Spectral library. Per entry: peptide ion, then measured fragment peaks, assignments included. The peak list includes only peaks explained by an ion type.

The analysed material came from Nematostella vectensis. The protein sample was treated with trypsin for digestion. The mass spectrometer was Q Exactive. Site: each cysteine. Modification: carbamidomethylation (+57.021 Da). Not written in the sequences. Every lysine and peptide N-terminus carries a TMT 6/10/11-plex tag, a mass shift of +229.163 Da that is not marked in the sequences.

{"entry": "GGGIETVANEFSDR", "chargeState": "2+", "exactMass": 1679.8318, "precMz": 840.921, "x": [102.055, 112.087, 120.080, 158.092, 175.118, 230.169, 244.092, 259.195, 273.118, 287.190, 290.144, 297.120, 315.129, 344.211, 360.149, 377.177, 401.233, 486.321, 507.217, 514.316, 524.244, 615.364, 643.358, 653.287, 726.395, 744.405, 750.301, 767.326, 815.477, 825.464, 838.364, 843.472, 914.509, 937.431, 1028.554, 1038.478, 1157.593, 1167.521, 1280.605, 1304.668, 1337.626, 1394.646, 1506.713], "I": [0.04, 0.10, 0.13, 0.11, 1.00, 0.49, 0.05, 0.05, 0.08, 0.10, 0.04, 0.05, 0.06, 0.07, 0.08, 0.05, 0.15, 0.13, 0.05, 0.16, 0.23, 0.08, 0.32, 0.04, 0.06, 0.30, 0.06, 0.05, 0.06, 0.07, 0.14, 0.24, 0.23, 0.06, 0.15, 0.19, 0.20, 0.11, 0.04, 0.05, 0.07, 0.09, 0.26], "ion": ["immonium E", "immonium R-NH3", "immonium F", "y1-NH3", "y1", "cleaved tag", "int. NE", "a1", "y2-NH3", "b1", "y2", "int. ANE-H2O", "int. ANE", "b2", "y3-NH3", "y3", "b3", "a4", "y4-NH3", "b4", "y4", "a5", "b5", "y5", "b6-H2O", "b6", "y6-NH3", "y6", "a7", "b7-H2O", "y7", "b7", "b8", "y8", "b9", "y9", "b10", "y10", "y11", "b11", "y12", "y13", "b13"]}
Probability correct: 0.99